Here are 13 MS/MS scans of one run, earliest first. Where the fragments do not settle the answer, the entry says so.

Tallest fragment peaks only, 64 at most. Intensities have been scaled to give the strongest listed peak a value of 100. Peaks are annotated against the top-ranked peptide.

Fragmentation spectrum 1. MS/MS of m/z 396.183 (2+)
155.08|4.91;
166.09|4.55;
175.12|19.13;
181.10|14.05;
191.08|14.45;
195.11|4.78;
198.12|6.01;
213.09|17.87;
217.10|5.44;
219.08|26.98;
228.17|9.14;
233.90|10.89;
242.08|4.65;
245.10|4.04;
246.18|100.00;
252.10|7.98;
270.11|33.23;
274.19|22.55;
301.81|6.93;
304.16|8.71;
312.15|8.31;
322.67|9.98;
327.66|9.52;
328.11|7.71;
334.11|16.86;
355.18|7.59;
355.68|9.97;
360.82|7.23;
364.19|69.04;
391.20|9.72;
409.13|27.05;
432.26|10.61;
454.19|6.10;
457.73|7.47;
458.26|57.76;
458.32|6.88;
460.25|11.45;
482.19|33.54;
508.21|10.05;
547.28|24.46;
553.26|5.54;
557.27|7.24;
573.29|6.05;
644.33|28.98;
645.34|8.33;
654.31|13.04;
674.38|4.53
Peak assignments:
246.18 y2 +VK
458.26 y4 +PD
573.29 y5 +D
644.33 y6 +A
322.67 y6++
219.08 b2 +M[Oxidation]A
334.11 b3 +D
228.17 y2-H2O
155.08 b2-CH4SO
270.11 b3-CH4SO
482.19 b5-CH4SO
191.08 a2
364.19 p-CH4SO++
312.15 PDV internal
328.11 DPD internal
Plausible peptides: {"M[Oxidation]ADPDVK": 0.95}
Neutral mass: 790.351 Da | Cleavage: one end was not made by the enzyme

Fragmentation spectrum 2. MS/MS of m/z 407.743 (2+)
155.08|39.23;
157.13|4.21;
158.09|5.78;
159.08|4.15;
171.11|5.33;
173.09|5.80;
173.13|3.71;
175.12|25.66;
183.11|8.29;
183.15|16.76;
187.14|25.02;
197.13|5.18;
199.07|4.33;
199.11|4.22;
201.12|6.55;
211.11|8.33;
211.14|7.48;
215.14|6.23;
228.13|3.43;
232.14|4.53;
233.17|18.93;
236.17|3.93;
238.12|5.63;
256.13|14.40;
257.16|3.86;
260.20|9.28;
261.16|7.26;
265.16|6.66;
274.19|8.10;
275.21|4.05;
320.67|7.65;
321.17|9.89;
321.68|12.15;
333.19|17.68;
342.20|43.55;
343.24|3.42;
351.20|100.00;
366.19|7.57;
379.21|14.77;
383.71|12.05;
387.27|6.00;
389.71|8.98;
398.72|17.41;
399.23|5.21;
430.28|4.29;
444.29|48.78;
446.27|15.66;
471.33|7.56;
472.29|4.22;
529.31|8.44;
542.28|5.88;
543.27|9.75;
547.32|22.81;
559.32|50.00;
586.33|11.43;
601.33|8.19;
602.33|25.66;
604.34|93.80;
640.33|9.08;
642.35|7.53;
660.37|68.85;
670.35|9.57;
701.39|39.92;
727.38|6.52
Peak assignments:
175.12 y1 +R
232.14 y2 +G
333.19 y3 +T
446.27 y4 +I
547.32 y5 +T
604.34 y6 +G
701.39 y7 +P
351.20 y7++
211.14 b2 +LP
158.09 y1-NH3
529.31 y5-H2O
265.16 y5-H2O++
586.33 y6-H2O
342.20 y7-H2O++
183.15 a2
399.23 p-NH3++
155.08 PG internal
159.08 GT internal
187.14 TI-CO internal
197.13 TI-H2O internal
215.14 TI internal
238.12 PGT-H2O internal
256.13 PGT internal
Plausible peptides: {"LPGTITGR": 0.99}
Neutral mass: 813.471 Da | Cleavage: one end was not made by the enzyme

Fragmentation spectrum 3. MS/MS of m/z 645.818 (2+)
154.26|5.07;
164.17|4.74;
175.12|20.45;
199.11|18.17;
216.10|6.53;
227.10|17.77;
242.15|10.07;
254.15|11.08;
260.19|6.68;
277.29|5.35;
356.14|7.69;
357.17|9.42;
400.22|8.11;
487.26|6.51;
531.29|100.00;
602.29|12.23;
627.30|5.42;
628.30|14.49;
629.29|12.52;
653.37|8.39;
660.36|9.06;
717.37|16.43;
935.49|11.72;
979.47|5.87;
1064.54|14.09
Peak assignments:
260.19 y2 +LK
660.36 y6
935.49 y8 +FQ
1064.54 y9 +E
227.10 b2 +PE
356.14 b3 +E
199.11 a2
Plausible peptides: {"PEEFQSGQQLK": 0.75}
Neutral mass: 1289.621 Da

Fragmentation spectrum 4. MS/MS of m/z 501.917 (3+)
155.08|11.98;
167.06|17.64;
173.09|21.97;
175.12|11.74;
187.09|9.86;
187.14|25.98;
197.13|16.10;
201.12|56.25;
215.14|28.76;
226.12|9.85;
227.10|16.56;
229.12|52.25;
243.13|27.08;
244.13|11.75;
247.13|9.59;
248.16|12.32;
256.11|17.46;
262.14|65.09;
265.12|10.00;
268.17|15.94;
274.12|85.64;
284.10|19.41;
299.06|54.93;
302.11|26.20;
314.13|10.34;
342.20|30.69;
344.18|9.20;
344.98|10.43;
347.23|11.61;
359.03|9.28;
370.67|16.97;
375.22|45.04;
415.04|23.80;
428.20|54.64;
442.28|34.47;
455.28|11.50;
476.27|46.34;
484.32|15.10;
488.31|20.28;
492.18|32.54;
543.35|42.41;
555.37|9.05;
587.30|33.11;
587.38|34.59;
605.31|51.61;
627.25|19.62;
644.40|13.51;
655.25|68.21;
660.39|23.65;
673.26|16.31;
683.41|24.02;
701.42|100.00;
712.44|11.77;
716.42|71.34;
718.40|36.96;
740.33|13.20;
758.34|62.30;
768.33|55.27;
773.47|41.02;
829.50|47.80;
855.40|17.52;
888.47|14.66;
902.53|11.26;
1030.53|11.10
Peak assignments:
262.14 y2 +DK
375.22 y3 +L
476.27 y4 +T
605.31 y5 +E
718.40 y6 +I
673.26 b5
244.13 y2-H2O
587.30 y5-H2O
492.18 b4-H2O
655.25 b5-H2O
768.33 b6-H2O
344.18 IET internal
Plausible peptides: {"ENEHYIIETLDK": 0.99}
Neutral mass: 1502.729 Da | Cleavage: one end was not made by the enzyme

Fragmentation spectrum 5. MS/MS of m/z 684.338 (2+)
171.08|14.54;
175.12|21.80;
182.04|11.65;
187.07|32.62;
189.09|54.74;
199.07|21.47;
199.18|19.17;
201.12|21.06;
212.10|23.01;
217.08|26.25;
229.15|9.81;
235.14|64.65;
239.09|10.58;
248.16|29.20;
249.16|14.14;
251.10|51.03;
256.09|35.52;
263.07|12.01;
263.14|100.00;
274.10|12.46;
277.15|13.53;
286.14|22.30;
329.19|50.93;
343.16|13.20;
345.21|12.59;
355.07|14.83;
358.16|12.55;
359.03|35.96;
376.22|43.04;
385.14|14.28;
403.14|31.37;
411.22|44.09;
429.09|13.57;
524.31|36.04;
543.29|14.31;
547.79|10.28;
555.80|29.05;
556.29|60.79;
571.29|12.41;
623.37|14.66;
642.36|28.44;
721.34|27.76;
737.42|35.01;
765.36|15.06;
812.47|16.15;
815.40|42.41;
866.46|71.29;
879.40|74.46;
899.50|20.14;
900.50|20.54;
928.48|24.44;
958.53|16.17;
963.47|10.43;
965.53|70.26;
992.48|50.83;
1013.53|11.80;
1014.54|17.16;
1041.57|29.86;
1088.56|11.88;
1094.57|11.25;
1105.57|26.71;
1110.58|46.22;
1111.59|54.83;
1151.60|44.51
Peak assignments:
248.16 y2 +TK
411.22 y3 +Y
524.31 y4 +L
623.37 y5 +V
737.42 y6 +N
866.46 y7 +E
965.53 y8 +V
1094.57 y9 +E
547.79 y9++
1151.60 y10 +G
217.08 b2 +DT
274.10 b3 +G
403.14 b4 +E
199.07 b2-H2O
256.09 b3-H2O
385.14 b4-H2O
189.09 a2
286.14 GEV internal
343.16 VEN internal
358.16 EVE internal
376.22 VLY internal
Plausible peptides: {"DTGEVENVLYTK": 0.99}
Neutral mass: 1366.661 Da | Cleavage: one end was not made by the enzyme

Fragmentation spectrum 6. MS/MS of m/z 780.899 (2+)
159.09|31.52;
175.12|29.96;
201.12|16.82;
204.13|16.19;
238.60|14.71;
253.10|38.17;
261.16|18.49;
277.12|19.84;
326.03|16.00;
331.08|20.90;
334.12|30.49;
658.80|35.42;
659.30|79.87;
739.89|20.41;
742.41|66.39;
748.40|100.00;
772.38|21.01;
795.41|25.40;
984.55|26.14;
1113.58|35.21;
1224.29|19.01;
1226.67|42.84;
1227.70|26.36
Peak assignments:
175.12 y1 +R
742.41 y6
984.55 y8 +NK
1113.58 y9 +E
1226.67 y10 +L
334.12 b2 +WM[Oxidation]
748.40 p-CH4SO++
159.09 imm. W
Plausible peptides: {"WM[Oxidation]LENKPEEVIR picked at isotope +1": 0.90}
Neutral mass: 1559.783 Da (M+1 peak)

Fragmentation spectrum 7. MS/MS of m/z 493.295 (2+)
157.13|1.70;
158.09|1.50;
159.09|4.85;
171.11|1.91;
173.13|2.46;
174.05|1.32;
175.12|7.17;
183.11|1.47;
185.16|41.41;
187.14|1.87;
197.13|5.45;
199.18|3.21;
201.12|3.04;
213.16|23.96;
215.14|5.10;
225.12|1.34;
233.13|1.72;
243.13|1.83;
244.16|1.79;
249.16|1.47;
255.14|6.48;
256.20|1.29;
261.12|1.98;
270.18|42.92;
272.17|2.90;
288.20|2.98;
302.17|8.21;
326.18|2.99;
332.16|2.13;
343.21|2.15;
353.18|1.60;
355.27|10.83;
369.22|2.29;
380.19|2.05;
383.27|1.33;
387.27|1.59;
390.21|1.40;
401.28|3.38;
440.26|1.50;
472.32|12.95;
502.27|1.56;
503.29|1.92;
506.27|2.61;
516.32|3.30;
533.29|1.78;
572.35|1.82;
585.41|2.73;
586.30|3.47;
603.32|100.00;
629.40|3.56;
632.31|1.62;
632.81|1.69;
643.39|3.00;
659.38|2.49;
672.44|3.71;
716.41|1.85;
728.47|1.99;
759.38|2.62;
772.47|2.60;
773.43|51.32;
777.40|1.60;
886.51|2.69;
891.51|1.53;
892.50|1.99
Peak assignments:
175.12 y1 +R
272.17 y2 +P
343.21 y3 +A
506.27 y4 +Y
603.32 y5 +P
302.17 y5++
716.41 y6 +I
773.43 y7 +G
886.51 y8 +I
213.16 b2 +VI
270.18 b3 +G
383.27 b4 +I
158.09 y1-NH3
255.14 y2-NH3
326.18 y3-NH3
586.30 y5-NH3
185.16 a2
355.27 a4
171.11 IG internal
233.13 PY-CO internal
261.12 PY internal
332.16 PYA internal
Plausible peptides: {"VIGIPYAPR": 0.99}
Neutral mass: 984.575 Da | Cleavage: one end was not made by the enzyme

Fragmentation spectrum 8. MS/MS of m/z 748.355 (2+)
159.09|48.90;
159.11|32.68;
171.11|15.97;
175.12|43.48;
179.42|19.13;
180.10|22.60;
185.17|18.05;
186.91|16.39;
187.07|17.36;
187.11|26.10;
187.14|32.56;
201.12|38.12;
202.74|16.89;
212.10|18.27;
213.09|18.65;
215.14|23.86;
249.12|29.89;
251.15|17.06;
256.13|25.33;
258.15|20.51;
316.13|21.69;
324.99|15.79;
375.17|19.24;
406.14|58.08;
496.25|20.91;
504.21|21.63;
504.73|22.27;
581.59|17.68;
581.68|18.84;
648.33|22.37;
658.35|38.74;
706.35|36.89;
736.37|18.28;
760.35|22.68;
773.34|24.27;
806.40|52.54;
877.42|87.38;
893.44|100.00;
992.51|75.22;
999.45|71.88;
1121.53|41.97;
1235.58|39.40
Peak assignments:
175.12 y1 +R
806.40 y6
893.44 y7 +S
992.51 y8 +V
1121.53 y9 +E
375.17 b3 +STW
504.21 b4 +E
159.09 imm. W
Plausible peptides: {"STWEVSPEELYR": 0.80}
Neutral mass: 1494.695 Da

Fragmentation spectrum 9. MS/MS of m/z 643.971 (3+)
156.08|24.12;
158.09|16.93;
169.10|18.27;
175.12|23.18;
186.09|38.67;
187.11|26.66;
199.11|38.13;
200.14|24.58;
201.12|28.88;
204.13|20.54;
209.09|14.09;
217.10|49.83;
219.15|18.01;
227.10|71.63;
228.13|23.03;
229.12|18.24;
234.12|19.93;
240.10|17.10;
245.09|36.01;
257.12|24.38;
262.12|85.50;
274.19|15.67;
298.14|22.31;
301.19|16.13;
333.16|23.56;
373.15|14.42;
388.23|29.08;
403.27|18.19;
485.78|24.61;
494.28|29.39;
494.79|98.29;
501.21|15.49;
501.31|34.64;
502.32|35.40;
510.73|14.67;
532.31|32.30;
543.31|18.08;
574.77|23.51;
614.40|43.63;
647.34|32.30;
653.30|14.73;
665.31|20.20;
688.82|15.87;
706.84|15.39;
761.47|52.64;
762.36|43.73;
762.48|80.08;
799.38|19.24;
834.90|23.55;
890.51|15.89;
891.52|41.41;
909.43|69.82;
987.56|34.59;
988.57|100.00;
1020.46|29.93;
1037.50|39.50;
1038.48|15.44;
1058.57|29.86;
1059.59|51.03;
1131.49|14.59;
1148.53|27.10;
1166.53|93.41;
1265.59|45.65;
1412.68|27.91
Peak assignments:
403.27 y4
532.31 y5 +E
647.34 y6 +D
762.36 y7 +D
909.43 y8 +F
1037.50 y9 +Q
1166.53 y10 +E
1265.59 y11 +V
1412.68 y12 +F
706.84 y12++
799.38 y14++ +GQ
834.90 y15++ +A
262.12 b2 +FN
333.16 b3 +A
665.31 b6 +GQF
1020.46 y9-NH3
510.73 y9-NH3++
1148.53 y10-H2O
574.77 y10-H2O++
245.09 b2-NH3
373.15 b4-NH3
501.21 b5-NH3
234.12 a2
257.12 AGQ internal
Plausible peptides: {"FNAGQFVEQFDDEGAKK": 0.99}
Neutral mass: 1928.891 Da | Cleavage: one end was not made by the enzyme

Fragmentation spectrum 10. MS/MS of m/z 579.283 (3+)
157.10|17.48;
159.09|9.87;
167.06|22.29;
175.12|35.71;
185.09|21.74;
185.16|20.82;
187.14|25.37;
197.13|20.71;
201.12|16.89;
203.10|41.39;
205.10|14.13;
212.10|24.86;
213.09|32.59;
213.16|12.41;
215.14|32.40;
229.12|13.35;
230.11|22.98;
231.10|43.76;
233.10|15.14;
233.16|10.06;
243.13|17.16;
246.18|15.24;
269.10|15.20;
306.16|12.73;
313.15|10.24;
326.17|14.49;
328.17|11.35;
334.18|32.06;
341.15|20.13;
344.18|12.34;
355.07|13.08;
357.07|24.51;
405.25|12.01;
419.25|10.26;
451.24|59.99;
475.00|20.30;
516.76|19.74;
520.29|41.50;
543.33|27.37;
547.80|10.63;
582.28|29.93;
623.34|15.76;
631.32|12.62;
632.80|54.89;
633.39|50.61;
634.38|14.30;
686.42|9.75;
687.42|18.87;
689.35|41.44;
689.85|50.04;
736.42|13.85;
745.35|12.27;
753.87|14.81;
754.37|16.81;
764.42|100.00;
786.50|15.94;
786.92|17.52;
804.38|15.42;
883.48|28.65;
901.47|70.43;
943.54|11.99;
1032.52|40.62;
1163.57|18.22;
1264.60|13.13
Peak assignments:
175.12 y1 +R
306.16 y2 +M
419.25 y3 +I
520.29 y4 +T
764.42 y6 +ML
901.47 y7 +H
451.24 y7++
1032.52 y8 +M
516.76 y8++
582.28 y9++ +M
1264.60 y10 +T
632.80 y10++
689.35 y11++ +L
753.87 y12++ +E
230.11 b3 +GAT
745.35 y12-NH3++
212.10 b3-H2O
341.15 b4-H2O
187.14 LT-CO internal
197.13 LT-H2O internal
203.10 TE-CO internal
205.10 TM-CO internal
213.09 TE-H2O internal
215.14 LT internal
231.10 TE internal
233.10 TM internal
243.13 EL internal
269.10 MH internal
326.17 TEL-H2O internal
344.18 TEL internal
689.85 y11++ iso1
754.37 y12++ iso1
Plausible peptides: {"GATELTMMHMLTIMR": 0.99}
Neutral mass: 1734.827 Da | Cleavage: one end was not made by the enzyme

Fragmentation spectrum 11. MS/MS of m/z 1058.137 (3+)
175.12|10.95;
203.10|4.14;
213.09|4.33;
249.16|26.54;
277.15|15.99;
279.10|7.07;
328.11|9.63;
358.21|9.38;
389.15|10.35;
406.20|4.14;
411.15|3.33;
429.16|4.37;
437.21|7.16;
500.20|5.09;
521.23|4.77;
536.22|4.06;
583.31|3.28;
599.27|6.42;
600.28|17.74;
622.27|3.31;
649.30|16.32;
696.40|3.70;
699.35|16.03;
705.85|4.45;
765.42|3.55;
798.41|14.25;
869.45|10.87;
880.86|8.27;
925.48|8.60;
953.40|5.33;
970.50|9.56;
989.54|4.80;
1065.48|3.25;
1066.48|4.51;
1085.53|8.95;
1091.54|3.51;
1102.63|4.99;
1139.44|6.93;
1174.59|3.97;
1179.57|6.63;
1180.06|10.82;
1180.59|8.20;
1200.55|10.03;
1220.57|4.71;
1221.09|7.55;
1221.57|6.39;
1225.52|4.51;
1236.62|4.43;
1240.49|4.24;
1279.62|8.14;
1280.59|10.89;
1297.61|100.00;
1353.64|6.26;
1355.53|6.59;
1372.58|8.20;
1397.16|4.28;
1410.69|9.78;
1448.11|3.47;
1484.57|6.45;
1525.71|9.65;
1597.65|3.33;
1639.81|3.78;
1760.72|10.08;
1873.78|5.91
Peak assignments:
175.12 y1 +R
437.21 y3 +FD
600.28 y4 +Y
699.35 y5 +V
798.41 y6 +V
869.45 y7 +A
970.50 y8 +T
1085.53 y9 +D
1200.55 y10 +D
1297.61 y11 +P
649.30 y11++
1410.69 y12 +L
705.85 y12++
1525.71 y13 +D
277.15 b2 +YL
406.20 b3 +E
521.23 b4 +D
622.27 b5 +T
1065.48 b9
1225.52 b10 +C[Carbamidomethyl]
1372.58 b11 +F
1760.72 b14 +C[Carbamidomethyl]LD
880.86 b14++
1873.78 b15 +L
1280.59 y11-NH3
1355.53 b11-NH3
249.16 a2
213.09 PD internal
328.11 PDD internal
389.15 C[Carbamidomethyl]LD internal
429.16 PDDT internal
500.20 PDDTA internal
536.22 FC[Carbamidomethyl]LD internal
599.27 PDDTAV internal
1066.48 b9 iso1
Plausible peptides: {"YLEDTGEKEC[Carbamidomethyl]FC[Carbamidomethyl]LDLPDDTAVVYFDR picked at isotope +2": 0.99}
Neutral mass: 3171.389 Da (M+2 peak)

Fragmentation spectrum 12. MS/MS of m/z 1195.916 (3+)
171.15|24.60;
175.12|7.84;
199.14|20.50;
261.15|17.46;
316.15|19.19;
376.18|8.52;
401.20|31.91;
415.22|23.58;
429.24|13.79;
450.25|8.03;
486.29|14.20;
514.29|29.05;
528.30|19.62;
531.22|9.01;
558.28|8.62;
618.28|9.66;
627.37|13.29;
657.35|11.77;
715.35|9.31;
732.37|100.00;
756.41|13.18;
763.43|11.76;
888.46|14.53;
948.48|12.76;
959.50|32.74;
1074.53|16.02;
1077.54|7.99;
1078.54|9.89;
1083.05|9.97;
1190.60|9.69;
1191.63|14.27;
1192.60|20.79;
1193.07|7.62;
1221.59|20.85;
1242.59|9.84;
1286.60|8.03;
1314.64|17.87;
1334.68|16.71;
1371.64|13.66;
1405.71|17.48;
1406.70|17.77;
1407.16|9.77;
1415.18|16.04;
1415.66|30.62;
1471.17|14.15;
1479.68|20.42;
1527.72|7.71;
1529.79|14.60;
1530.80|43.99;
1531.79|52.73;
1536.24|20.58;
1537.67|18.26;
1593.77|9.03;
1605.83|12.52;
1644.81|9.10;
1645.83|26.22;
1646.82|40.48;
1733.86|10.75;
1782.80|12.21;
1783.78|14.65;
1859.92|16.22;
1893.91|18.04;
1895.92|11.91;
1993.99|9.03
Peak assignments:
261.15 y2 +NK
376.18 y3 +D
732.37 y6 +PMK
888.46 y8 +GV
959.50 y9 +A
1074.53 y10 +D
1221.59 y11 +F
1334.68 y12 +L
1405.71 y13 +A
1605.83 y15 +SL
1733.86 y17 +GA
1893.91 y18 +C[Carbamidomethyl]
1083.05 y21++ +ATV
1242.59 y24++ +TSM
1314.64 y26++ +GS
1371.64 y27++ +N
1415.18 y28++ +S
1479.68 y29++ +E
1536.24 y30++ +L
199.14 b2 +VV
401.20 b4 +SD
514.29 b5 +I
627.37 b6 +L
756.41 b7 +E
618.28 y5-NH3
715.35 y6-NH3
1471.17 y29-NH3++
1527.72 y30-NH3++
171.15 a2
486.29 a5
316.15 SDI internal
415.22 VSDI internal
429.24 SDIL internal
Plausible peptides: {"VVSDILESNGSTSMATVC[Carbamidomethyl]GASLALFDAGVPMKDNK picked at isotope +1": 0.99}
Neutral mass: 3584.726 Da (M+1 peak)

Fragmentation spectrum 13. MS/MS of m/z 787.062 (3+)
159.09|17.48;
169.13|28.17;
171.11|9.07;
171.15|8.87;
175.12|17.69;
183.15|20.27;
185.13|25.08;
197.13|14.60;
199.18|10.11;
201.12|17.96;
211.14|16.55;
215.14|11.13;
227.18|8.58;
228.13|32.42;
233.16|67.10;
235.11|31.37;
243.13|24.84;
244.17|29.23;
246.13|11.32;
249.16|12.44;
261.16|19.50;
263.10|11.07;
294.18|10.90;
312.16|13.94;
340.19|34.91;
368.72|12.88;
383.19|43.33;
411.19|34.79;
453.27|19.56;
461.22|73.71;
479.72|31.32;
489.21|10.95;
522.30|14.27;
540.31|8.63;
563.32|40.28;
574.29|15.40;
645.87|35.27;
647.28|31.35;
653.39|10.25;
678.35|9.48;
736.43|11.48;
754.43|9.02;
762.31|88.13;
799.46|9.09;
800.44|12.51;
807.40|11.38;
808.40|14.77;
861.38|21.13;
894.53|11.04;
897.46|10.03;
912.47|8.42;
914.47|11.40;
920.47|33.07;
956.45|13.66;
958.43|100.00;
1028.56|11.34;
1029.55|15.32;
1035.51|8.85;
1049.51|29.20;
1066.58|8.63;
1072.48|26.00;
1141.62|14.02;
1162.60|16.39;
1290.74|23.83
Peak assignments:
461.22 y4
647.28 y6 +GE
762.31 y7 +N[Deamidated]
861.38 y8 +V
958.43 y9 +P
479.72 y9++
1072.48 y10 +N
261.16 b2 +FI
800.44 b7
233.16 a2
312.16 PVN[Deamidated] internal
340.19 PLE internal
453.27 IPLE internal
489.21 TC[Carbamidomethyl]IN internal
Plausible peptides: {"FIPLELSLTC[Carbamidomethyl]INPVN[Deamidated]GEPC[Carbamidomethyl]GK": 0.90}
Neutral mass: 2358.164 Da

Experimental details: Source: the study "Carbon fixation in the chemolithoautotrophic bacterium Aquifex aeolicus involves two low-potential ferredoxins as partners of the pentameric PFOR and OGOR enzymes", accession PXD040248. The sample originates from Aquifex aeolicus. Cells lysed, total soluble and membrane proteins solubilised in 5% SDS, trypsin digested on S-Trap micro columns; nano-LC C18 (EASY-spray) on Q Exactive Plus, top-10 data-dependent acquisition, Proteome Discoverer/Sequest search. Conditions of this sample: strain: VF5; material: cells; medium: SME mineral medium with thiosulfate under H2/CO2; time: late exponential phase; extract: total protein extract (5% SDS), S-Trap digestion. The digestion used trypsin. The data were collected using HCD fragmentation.